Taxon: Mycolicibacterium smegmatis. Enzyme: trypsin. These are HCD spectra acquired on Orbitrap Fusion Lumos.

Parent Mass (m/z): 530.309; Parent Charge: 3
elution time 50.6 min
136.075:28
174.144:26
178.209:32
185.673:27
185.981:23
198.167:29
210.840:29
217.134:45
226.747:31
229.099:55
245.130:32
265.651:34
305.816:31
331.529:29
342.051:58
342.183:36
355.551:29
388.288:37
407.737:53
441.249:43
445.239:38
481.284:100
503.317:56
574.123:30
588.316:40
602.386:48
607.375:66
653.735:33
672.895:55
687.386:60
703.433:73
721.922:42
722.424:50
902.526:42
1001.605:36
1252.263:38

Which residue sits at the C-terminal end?
Lysine (K)

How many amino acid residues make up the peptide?
The peptide is 14 residues long.

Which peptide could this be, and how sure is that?
FPMIVVAQTVDKLK - very strong, 99%

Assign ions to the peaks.
217.134 a2, 229.099 int. PM, 245.130 b2, 342.183 int. PMI, 388.288 y3, 407.737 y7-NH3++, 441.249 int. PMIV, 481.284 y13+++, 503.317 y4, 588.316 b5, 602.386 y5, 607.375 y11++, 672.895 y12++, 687.386 b6, 703.433 y6, 902.526 y8, 1001.605 y9